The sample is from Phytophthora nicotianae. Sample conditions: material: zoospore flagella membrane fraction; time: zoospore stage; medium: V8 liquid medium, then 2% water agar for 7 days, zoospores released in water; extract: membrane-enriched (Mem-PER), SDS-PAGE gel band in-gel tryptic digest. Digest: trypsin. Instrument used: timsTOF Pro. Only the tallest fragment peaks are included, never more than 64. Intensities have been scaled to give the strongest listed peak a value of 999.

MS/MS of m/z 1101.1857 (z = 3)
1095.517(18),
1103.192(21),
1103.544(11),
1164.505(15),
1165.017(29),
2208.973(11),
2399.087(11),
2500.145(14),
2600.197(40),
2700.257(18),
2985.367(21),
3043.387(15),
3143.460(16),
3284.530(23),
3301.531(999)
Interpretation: SAVDTQVTTANDLIDTVDKTQEDVDDYDSK
Assignment confidence: 60%
Alternatives: nothing close
Neutral mass: 3300.535 Da
Identified fragments: {"2399.087": "y21", "2500.145": "y22", "2700.257": "y24", "3143.460": "y28", "3301.531": "prec"}